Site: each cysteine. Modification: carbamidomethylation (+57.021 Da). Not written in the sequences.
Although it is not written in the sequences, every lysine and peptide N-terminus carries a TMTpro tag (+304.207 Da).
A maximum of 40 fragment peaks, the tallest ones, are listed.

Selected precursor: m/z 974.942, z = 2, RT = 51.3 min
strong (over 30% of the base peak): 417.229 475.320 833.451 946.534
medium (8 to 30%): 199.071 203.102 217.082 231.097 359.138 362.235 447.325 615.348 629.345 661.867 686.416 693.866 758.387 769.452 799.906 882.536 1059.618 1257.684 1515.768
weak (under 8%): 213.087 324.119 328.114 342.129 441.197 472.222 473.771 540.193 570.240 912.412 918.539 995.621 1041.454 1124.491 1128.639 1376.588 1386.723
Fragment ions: 362.235 b1+ +G | 475.320 b2+ +I | 686.416 b4+ +PN | 833.451 b5+ +M[Oxidation] | 946.534 b6+ +L | 1059.618 b7+ +L | 217.082 y2-H2O+ | 1376.588 y12-H3PO4+ | 769.452 b5-CH4SO+ | 882.536 b6-CH4SO+ | 995.621 b7-CH4SO+ | 1128.639 b8-H3PO4+ | 1257.684 b9-H3PO4+ | 1386.723 b10-H3PO4+ | 1515.768 b11-H3PO4+ | 447.325 a2+ | 918.539 a6+ | 203.102 int(ET-CO) | 213.087 int(ET-H2O) | 231.097 int(ET) | 359.138 int(PNM[Oxidation]) | 472.222 int(IPNM[Oxidation])
Leading candidate: GIPNM[Oxidation]LLS[Phospho]EEETES
Conf.: 99%
Elemental formula: C72[13C]7H131N16[15N]2O34PS
Bond coverage: 6 of 13
Species: Homo sapiens
Order not fixed by the main ion series: P3-N4, S8-S14

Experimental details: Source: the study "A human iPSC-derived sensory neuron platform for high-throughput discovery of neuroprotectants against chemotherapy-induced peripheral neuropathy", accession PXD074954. Species of origin: Homo sapiens. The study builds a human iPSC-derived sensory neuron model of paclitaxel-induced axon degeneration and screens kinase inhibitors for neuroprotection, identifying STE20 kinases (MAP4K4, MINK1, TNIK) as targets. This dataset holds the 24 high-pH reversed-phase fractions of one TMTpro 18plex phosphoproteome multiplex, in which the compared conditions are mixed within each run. Proteolytic enzyme: trypsin. Mass spectrometer Orbitrap Ascend, fragmentation HCD.